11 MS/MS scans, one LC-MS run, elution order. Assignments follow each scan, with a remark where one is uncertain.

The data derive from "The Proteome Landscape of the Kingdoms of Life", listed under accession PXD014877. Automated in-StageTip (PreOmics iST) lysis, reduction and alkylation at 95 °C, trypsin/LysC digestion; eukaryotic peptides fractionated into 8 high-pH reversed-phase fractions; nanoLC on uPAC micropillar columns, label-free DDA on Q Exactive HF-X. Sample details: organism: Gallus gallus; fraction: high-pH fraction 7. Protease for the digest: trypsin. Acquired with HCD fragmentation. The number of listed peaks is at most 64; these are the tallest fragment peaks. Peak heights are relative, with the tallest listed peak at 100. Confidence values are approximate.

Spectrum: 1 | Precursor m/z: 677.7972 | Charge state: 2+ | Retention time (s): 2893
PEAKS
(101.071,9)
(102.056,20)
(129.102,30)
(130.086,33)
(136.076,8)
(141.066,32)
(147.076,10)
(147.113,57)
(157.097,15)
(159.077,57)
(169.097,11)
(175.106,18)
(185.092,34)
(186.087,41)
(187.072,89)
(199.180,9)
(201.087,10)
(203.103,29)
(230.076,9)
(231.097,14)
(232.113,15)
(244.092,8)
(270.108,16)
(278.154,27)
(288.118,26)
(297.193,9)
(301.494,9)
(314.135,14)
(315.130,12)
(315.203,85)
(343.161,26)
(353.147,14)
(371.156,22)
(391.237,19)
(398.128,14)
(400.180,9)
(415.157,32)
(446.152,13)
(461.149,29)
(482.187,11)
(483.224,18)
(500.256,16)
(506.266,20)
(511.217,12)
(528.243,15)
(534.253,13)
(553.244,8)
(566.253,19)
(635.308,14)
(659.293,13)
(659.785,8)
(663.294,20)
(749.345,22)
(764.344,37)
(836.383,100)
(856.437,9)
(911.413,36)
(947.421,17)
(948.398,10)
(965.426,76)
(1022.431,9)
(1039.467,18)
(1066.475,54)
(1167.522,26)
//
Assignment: GETTESNEDLMK selected as M+1, near certain, 99%
Elemental formula: C53H88N14O25S; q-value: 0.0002
Peaks accounted for:
102.056 imm(E)
129.102 y1-H2O
130.086 y1-NH3
147.113 y1
159.077 a2
185.092 TT-H2O internal
187.072 b2
203.103 TT internal
231.097 ET internal
244.092 NE internal
270.108 b3-H2O
278.154 y2
288.118 b3
371.156 b4-H2O
391.237 y3
446.152 SNED internal
506.266 y4
635.308 y5
749.345 y6
836.383 y7
947.421 y8-H2O
948.398 y8-NH3
965.426 y8
1066.475 y9
1167.522 y10

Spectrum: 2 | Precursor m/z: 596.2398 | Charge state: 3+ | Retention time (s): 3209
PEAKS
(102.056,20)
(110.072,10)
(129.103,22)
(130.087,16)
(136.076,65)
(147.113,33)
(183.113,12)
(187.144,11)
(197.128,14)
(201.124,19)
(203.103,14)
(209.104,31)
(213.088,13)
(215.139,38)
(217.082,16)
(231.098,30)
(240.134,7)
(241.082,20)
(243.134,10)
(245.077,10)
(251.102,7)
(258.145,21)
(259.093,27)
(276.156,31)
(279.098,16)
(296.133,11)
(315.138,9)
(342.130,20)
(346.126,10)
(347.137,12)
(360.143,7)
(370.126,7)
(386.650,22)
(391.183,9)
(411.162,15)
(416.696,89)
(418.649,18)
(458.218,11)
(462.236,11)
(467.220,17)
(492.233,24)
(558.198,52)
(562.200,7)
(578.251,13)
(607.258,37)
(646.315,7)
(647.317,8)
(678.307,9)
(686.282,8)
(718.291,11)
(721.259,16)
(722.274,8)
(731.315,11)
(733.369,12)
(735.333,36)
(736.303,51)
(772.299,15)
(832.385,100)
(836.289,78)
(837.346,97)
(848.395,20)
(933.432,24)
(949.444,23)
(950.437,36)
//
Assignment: AHSDM[+15.9949]YDITEDTDEK selected as M+1, very likely, 90%
Elemental formula: C72H108N18O33S; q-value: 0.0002
Peaks accounted for:
102.056 imm(E)
110.072 imm(H)
129.103 y1-H2O
130.087 y1-NH3
136.076 imm(Y)
147.113 y1
187.144 IT-CO internal
197.128 IT-H2O internal
203.103 TE-CO internal
209.104 b2
213.088 TE-H2O internal
215.139 IT internal
217.082 DT internal
231.098 TE internal
245.077 ED internal
251.102 YD-CO internal
258.145 y2-H2O
276.156 y2
279.098 YD internal
296.133 b3
346.126 TED internal
360.143 y6-NH3++
391.183 y3
411.162 b4
418.649 b7++
492.233 y4
558.198 b5
607.258 y5
718.291 y6-H2O
721.259 b6
736.303 y6
836.289 b7
837.346 y7
950.437 y8

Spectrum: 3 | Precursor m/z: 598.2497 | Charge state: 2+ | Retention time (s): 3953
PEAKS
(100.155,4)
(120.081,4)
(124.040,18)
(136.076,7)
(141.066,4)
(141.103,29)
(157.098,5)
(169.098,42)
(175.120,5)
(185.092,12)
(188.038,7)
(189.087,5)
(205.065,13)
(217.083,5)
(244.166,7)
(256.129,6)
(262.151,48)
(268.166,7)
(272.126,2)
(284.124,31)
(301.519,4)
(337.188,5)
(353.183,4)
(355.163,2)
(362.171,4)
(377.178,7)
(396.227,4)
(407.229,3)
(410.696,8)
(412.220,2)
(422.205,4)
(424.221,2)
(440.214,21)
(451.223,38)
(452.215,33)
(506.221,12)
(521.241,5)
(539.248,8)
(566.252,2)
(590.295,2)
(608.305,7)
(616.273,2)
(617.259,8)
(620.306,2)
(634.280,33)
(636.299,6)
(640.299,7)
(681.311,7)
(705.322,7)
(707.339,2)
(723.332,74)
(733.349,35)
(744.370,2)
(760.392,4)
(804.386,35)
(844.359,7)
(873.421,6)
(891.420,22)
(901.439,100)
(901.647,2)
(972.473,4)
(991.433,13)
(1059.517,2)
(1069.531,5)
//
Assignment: GM[+15.9949]FYNC[+57.0215]YPK, likely, 65%; alternatively something unlisted, long shot, 35%
Peaks accounted for:
120.081 imm(F)
136.076 imm(Y)
141.066 b2-CH4SO
205.065 b2
244.166 y2
407.229 y3
566.252 p-CH4SO++
681.311 y5
844.359 y6
991.433 y7

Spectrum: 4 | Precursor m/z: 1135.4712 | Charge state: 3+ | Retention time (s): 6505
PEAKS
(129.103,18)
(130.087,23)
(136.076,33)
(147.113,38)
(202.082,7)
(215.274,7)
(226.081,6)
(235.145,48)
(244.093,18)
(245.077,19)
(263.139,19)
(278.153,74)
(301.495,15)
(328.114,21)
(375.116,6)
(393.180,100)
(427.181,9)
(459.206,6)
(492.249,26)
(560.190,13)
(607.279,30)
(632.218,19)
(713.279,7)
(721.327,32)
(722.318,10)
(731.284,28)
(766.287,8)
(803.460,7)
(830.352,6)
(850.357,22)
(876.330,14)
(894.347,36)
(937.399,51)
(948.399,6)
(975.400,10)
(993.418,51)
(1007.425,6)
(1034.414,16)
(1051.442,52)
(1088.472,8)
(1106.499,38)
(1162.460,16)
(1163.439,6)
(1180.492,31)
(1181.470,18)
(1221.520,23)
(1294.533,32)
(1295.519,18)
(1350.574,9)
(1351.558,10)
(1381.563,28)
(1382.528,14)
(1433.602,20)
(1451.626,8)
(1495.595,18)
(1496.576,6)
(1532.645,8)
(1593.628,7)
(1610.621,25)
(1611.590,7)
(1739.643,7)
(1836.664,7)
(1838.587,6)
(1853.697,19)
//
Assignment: YVGSDDEQVLDETVNEDNSNENSENDVDMK selected as M+1, near certain, 99%
Elemental formula: C135H207N37O64S; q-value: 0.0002
Peaks accounted for:
129.103 y1-H2O
130.087 y1-NH3
136.076 imm(Y)
147.113 y1
202.082 NS internal
226.081 NE-H2O internal
235.145 a2
244.093 NE internal
245.077 DE internal
263.139 b2
278.153 y2
375.116 GSDD internal
393.180 y3
459.206 LDET internal
492.249 y4
607.279 y5
721.327 y6
766.287 b7
850.357 y7
876.330 b8-H2O
894.347 b8
937.399 y8
975.400 b9-H2O
993.418 b9
1034.414 y9-NH3
1051.442 y9
1088.472 b10-H2O
1106.499 b10
1162.460 y10-H2O
1163.439 y10-NH3
1180.492 y10
1221.520 b11
1294.533 y11
1350.574 b12
1381.563 y12
1433.602 b13-H2O
1451.626 b13
1495.595 y13
1532.645 b14-H2O
1593.628 y14-NH3
1610.621 y14
1739.643 y15
1836.664 y16-NH3
1853.697 y16

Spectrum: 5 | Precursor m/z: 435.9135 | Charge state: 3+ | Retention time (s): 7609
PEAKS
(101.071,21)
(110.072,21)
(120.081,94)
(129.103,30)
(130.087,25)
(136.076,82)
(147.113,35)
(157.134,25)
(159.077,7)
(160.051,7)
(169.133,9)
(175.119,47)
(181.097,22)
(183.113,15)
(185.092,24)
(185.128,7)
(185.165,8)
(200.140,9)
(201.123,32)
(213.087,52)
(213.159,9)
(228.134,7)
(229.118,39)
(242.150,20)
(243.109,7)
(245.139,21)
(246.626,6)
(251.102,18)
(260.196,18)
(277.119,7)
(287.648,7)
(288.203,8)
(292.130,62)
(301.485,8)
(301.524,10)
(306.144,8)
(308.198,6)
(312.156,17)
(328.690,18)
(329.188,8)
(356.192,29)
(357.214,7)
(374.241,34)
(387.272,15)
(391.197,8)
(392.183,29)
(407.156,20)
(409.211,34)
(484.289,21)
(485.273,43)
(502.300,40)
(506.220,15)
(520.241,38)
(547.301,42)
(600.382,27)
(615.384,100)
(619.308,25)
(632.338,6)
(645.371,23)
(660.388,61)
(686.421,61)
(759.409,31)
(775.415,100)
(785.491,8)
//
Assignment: LDYQVALQNLK selected as M+1, near certain, 99%
Elemental formula: C59H97N15O18; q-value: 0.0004
Peaks accounted for:
101.071 imm(Q)
129.103 y1-H2O
130.087 y1-NH3
136.076 imm(Y)
147.113 y1
201.123 a2
229.118 b2
260.196 y2
308.198 y5++
356.192 LQN internal
357.214 y3-NH3
374.241 y3
391.197 YQV internal
392.183 b3
407.156 DYQ internal
484.289 y4-H2O
485.273 y4-NH3
502.300 y4
520.241 b4
615.384 y5
619.308 b5
686.421 y6
785.491 y7

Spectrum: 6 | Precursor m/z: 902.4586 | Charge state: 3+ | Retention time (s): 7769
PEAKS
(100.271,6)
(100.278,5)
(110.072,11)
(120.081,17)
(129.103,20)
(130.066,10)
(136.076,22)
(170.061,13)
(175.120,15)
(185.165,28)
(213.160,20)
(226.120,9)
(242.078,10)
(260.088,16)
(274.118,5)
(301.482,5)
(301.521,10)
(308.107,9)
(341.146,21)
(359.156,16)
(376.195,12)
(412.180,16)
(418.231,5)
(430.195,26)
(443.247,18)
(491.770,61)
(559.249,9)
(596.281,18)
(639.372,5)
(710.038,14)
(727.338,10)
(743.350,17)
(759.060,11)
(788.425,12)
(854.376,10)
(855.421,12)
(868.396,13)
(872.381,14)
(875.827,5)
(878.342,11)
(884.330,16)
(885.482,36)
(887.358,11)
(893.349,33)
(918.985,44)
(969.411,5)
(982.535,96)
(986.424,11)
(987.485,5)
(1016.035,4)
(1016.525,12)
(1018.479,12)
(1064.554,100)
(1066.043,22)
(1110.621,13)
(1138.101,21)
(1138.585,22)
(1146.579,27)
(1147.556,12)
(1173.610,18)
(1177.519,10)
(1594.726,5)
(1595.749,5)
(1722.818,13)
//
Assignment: DGSVAFPGHPGLC[+57.0215]LADKPPPAITSGSR selected as M+1, very likely, 90%
Elemental formula: C118H186N34O37S; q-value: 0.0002
Peaks accounted for:
110.072 imm(H)
120.081 imm(F)
175.120 y1
242.078 b3-H2O
260.088 b3
341.146 b4-H2O
359.156 b4
412.180 b5-H2O
430.195 b5
443.247 y9++
491.770 y10++
559.249 b6-H2O
788.425 y8
868.396 b9
885.482 y9
918.985 y18++
982.535 y10
1016.035 y20++
1064.554 y21++
1110.621 y11
1138.101 y22++
1173.610 y23++
1594.726 b16
1722.818 b17

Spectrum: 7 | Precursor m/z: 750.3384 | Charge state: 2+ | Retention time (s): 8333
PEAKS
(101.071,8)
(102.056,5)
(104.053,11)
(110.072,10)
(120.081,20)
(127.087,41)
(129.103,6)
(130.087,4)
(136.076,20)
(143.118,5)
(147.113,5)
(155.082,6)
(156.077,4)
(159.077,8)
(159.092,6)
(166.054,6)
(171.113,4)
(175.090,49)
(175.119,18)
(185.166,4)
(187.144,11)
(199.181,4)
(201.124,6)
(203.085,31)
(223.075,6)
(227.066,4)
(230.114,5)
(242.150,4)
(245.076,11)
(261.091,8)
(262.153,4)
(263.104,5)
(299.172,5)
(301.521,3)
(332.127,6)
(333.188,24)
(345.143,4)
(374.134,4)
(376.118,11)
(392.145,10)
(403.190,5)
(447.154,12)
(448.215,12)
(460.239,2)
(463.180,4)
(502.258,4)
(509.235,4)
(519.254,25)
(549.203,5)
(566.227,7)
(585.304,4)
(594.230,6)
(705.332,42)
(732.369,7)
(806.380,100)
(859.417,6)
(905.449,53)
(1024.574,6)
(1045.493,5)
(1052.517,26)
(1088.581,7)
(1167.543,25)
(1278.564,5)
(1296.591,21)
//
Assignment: AMEDFVTWADASR selected as M+1, near certain, 99%
Elemental formula: C65H95N17O22S; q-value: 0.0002
Peaks accounted for:
102.056 imm(E)
104.053 imm(M)
120.081 imm(F)
159.077 AS internal
159.092 imm(W)
175.090 a2
175.119 y1
201.124 VT internal
203.085 b2
227.066 ED-H2O internal
245.076 ED internal
261.091 ME internal
262.153 y2
263.104 DF internal
332.127 b3
333.188 y3
345.143 ADAS internal
374.134 EDF-H2O internal
376.118 MED internal
392.145 EDF internal
447.154 b4
448.215 y4
519.254 y5
705.332 y6
806.380 y7
905.449 y8
1052.517 y9
1167.543 y10
1296.591 y11

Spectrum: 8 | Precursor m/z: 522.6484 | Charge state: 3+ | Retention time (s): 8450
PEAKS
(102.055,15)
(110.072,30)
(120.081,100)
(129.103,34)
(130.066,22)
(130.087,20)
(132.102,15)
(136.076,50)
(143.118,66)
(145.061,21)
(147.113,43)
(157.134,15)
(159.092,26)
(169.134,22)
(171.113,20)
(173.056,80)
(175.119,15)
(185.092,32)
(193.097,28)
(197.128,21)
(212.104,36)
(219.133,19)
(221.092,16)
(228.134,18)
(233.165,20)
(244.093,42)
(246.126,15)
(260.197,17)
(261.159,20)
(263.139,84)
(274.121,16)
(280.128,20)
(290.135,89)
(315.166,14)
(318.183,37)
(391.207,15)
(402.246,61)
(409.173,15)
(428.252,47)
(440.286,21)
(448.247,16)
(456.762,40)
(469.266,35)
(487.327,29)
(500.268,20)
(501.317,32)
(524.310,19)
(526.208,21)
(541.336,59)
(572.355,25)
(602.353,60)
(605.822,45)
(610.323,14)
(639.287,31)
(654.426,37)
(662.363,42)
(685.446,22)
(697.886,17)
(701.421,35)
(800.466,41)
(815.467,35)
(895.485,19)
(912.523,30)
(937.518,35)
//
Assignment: [+57.0215]-EKLILPNVDVQLK, toss-up, 40%; alternatively EK[+57.0215]LILPNVDVQLK, long shot, 35%; alternatively something unlisted, long shot, 25%
The site of the modification is ambiguous.
Peaks accounted for for the leading candidate:
102.055 imm(E)
129.103 y1-H2O
130.087 y1-NH3
147.113 y1
260.197 y2
315.166 b2
428.252 b3
448.247 y8-NH3++
456.762 y8++
487.327 y4
524.310 b4-NH3
541.336 b4
602.353 y5
654.426 b5
701.421 y6
815.467 y7
895.485 y8-NH3
912.523 y8

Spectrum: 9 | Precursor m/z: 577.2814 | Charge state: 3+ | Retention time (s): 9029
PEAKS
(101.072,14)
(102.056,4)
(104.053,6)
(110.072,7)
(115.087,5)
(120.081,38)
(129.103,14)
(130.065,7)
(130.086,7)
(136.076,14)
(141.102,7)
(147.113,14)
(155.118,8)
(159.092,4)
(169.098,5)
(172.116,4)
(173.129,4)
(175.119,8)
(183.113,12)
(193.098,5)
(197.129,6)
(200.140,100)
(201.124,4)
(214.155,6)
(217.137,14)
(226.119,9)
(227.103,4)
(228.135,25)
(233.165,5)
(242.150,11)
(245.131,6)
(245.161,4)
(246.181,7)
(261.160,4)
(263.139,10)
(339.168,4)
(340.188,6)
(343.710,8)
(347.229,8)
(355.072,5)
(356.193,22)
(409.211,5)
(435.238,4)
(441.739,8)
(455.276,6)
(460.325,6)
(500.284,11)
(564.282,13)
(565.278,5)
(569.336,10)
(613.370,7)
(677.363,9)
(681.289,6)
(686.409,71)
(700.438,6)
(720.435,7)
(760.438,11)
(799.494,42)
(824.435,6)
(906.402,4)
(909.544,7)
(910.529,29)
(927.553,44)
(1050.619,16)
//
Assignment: MLGYTDPQFIELM[+15.9949]R, very likely, 90%
Elemental formula: C77H120N18O23S2; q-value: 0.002
Peaks accounted for:
101.072 imm(Q)
102.056 imm(E)
104.053 imm(M)
120.081 imm(F)
136.076 imm(Y)
175.119 y1
217.137 a2
245.131 b2
435.238 y3
500.284 y4-CH4SO
564.282 y4
613.370 y5-CH4SO
677.363 y5
681.289 b6
760.438 y6-CH4SO
824.435 y6
906.402 b8

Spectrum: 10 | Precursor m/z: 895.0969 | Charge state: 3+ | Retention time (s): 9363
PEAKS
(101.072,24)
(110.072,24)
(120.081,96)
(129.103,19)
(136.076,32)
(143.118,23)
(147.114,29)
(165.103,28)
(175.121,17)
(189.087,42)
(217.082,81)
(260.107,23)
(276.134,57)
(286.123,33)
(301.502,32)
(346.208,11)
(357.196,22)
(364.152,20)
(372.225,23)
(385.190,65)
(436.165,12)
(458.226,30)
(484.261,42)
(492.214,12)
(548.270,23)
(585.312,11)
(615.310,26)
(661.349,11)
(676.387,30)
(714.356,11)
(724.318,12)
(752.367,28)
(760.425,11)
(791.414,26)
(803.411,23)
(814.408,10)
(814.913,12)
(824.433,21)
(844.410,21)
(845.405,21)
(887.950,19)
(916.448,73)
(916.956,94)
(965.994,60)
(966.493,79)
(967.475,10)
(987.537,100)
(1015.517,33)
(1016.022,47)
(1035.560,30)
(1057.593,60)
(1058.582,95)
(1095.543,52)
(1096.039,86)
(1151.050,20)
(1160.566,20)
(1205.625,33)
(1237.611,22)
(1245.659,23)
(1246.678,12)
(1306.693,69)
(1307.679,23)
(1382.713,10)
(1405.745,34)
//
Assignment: SEFQC[+57.0215]VVGFGGMHSTPSIVLSDQAK selected as M+2, near certain, 99%
Elemental formula: C116H181N31O38S2; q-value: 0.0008
Peaks accounted for:
101.072 imm(Q)
110.072 imm(H)
120.081 imm(F)
129.103 y1-H2O
147.114 y1
189.087 a2
217.082 b2
346.208 y3
364.152 b3
436.165 FQC[+57.0215] internal
492.214 b4
548.270 y5
661.349 y6
760.425 y7
814.408 y16++
814.913 y16++ isotope
887.950 y17++
916.448 y18++
916.956 y18++ isotope
965.994 y19++
966.493 y19++ isotope
1015.517 y20++
1016.022 y20++ isotope
1057.593 y10
1095.543 y21++
1096.039 y21++ isotope
1151.050 y22-NH3++
1245.659 y12
1382.713 y13

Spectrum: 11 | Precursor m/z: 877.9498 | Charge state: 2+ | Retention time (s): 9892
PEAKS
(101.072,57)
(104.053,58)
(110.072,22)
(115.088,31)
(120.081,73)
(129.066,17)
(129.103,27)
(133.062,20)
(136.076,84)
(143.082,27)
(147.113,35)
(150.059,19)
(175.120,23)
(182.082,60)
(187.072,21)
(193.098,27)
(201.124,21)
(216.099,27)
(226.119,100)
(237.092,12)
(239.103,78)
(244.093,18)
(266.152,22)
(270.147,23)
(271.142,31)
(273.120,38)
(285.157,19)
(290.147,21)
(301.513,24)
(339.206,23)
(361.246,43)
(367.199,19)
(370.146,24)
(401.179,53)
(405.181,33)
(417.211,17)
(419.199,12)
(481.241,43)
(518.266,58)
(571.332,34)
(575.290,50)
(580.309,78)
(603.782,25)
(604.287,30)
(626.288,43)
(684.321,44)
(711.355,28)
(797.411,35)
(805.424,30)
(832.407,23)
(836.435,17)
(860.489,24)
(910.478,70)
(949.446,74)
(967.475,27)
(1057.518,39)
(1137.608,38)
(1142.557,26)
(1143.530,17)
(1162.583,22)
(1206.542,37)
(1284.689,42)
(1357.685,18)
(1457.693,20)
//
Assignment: AAAGAEFNILLATDSYK, near certain, 99%
Elemental formula: C79H123N19O26; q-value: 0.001
Peaks accounted for:
115.088 a2
120.081 imm(F)
129.103 y1-H2O
136.076 imm(Y)
143.082 b2
147.113 y1
271.142 b4
405.181 GAEF internal
684.321 y6
797.411 y7
910.478 y8
1137.608 y10
1284.689 y11